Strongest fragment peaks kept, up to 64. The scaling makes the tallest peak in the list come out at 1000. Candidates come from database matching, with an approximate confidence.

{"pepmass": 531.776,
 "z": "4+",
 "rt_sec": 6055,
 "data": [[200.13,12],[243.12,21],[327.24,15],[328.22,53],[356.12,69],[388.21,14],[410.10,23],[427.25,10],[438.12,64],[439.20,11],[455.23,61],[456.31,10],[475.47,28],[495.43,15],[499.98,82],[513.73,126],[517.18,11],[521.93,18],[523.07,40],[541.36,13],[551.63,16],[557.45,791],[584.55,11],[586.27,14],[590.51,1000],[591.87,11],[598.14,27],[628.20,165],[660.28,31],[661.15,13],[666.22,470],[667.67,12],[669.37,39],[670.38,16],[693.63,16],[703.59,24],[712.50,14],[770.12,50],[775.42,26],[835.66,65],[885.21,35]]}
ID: GANLVMDNDILKELADAHGK (fairly high)
Molecular formula: C90H150N26O31S; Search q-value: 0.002; Source protein: NADP-dependent oxidoreductase domain-containing protein (KIW84_053045, A0A9D4WP95); Protein positions: 226-245; Species: Pisum sativum; Measured neutral mass: 2123.075 Da
Assignments:
243.12	b3
328.22	a4
356.12	b4
438.12	b5-NH3
439.20	b5-NH3 M+1
455.23	b5
456.31	b5 M+1
513.73	y14^3 or b10-H2O^2
557.45	y15^3
590.51	y16^3
628.20	y17^3
666.22	y18^3
770.12	y14^2
835.66	y15^2
885.21	y16^2

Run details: Species of origin: Lathyrus oleraceus. Sample details: strain: k-8274 (cv. Vendevil, highly responsive); material: root; treatment: Rhizobium leguminosarum bv. viciae RCAM 1026 + arbuscular mycorrhizal fungi; time: 4 weeks growth; medium: non-sterile soil. Digestion was done with trypsin. Setup: LTQ Orbitrap, CID. Fragment masses are of low resolution, good to about 0.5 m/z.